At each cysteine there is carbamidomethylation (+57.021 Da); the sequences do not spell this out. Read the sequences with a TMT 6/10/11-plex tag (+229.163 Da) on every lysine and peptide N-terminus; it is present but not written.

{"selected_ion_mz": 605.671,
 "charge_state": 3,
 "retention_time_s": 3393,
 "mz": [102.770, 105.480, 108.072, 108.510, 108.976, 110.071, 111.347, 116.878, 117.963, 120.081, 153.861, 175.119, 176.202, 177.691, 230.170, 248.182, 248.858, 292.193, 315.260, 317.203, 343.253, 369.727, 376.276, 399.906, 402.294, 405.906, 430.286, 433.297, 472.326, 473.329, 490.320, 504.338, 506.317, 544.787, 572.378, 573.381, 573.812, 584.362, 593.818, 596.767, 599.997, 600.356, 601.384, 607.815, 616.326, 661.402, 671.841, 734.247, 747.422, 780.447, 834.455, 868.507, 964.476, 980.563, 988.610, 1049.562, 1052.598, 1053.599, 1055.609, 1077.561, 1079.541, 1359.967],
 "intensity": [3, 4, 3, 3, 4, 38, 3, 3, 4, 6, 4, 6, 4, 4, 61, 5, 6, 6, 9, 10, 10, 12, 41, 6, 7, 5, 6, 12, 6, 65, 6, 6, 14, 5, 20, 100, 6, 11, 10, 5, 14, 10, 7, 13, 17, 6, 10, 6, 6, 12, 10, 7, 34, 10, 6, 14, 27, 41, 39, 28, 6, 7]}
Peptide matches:
1. IQEFCGLHQPK [0.99]
Mods: only the fixed ones
Formula: C76[13C]8H133N19[15N]2O21S
Theoretical neutral mass: 1813.9915 Da
Intensity explained: 45%
Bond coverage: 8 of 10
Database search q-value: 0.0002
Source protein: Cytosolic Fe-S cluster assembly factor NUBP1 (NUBP1, A0ABI7WMB9)
Residues: 303-313
Taxon: Felis catus
Neutral mass: 1813.991 Da
Fragment ions: y2 = 473.329; tag ion = 230.170; y1 = 376.276; imm. H = 110.071; b6 = 964.476; b7 = 1077.561; a7 = 1049.562; parent-17^3 = 599.997; b8^2 = 607.815; y4^2 = 369.727; y3-17 = 584.362; b3 = 600.356; b1 = 343.253; b9^2 = 671.841; a1 = 315.260; y3 = 601.384; imm. F = 120.081; b4 = 747.422

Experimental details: Sample origin: Felis catus. Recorded for this sample: material: kidney medulla. Enzyme: trypsin. Analysis was carried out on Orbitrap Fusion Lumos.